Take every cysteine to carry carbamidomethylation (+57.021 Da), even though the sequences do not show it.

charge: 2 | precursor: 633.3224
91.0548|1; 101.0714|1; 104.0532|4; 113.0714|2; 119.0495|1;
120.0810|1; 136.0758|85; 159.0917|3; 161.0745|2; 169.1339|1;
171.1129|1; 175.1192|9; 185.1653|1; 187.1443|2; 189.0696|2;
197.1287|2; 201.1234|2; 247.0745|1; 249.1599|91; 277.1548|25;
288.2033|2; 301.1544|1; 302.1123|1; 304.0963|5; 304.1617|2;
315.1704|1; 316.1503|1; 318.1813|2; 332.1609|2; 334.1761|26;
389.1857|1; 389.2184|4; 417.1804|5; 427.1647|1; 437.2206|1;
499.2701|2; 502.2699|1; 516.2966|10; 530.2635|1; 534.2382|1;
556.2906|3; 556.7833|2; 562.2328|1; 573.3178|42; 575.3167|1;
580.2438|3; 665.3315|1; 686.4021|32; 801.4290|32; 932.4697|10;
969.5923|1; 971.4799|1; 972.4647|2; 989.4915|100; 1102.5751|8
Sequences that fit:
- YLGMDIGPMLR (high)
Mods: none; Calculated mass: 1264.6308 Da; Mass error: -0.4 ppm; Share of listed intensity explained: 92%; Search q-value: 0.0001; From protein: Ribose-phosphate pyrophosphokinase (prs, Q55848); Taxon: Synechocystis sp.; Observed mass: 1264.630 Da; Stretches of unproven order: P8-M9
Identified fragments: immonium M 104.0532; immonium Y 136.0758; GM-CO internal 161.0745; LG internal 171.1129; y1 175.1192; GM internal 189.0696; MD internal 247.0745; a2 249.1599; b2 277.1548; y2 288.2033; GMD internal 304.0963; b3 334.1761; LGMD internal 417.1804; y4-NH3 499.2701; y4 516.2966; y5-NH3 556.2906; b5-H2O 562.2328; y5 573.3178; b5 580.2438; y6 686.4021; y7 801.4290; y8 932.4697; y9-H2O 971.4799; y9-NH3 972.4647; y9 989.4915; y10 1102.5751

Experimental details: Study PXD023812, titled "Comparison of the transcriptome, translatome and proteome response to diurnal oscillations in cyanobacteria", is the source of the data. The sample material stems from Synechocystis sp. PCC 6803 substr. GT-I. Sample details: strain: PCC 6803 substrain GT-I; material: cells; medium: BG-11; setting: turbidostat photobioreactor, artificial day-night light regime, 7% CO2. The protein sample was treated with trypsin for digestion. Run on Q Exactive HF, fragmented with HCD.